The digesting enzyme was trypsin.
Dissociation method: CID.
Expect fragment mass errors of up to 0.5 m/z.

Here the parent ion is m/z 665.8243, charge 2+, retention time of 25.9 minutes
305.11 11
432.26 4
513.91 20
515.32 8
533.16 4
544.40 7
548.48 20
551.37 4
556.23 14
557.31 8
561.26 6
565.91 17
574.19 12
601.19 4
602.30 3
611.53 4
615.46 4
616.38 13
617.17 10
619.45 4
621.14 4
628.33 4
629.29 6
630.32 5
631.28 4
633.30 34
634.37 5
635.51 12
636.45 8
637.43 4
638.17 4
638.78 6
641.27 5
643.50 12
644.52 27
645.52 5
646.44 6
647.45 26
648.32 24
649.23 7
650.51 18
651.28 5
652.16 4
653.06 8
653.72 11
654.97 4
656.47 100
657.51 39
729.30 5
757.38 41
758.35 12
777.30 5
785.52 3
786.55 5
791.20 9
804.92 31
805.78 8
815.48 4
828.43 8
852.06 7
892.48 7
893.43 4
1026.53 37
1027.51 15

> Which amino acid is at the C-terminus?
The residue is arginine (R).

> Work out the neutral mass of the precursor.
The neutral mass is 1329.634 Da, from (m/z − 1.00728) × 2.

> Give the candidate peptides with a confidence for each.
C(cam)GSPTAPVESGLR
Match confidence: 99%
Could also be: none

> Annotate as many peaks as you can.
305.11 b3
432.26 y4
513.91 y10++
548.48 y11-H2O++
556.23 b6-H2O
561.26 y5
574.19 b6
656.47 precursor-H2O++
757.38 y7
758.35 y7 isotope
828.43 y8
1026.53 y10
1027.51 y10 isotope

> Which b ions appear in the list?
b3 and b6.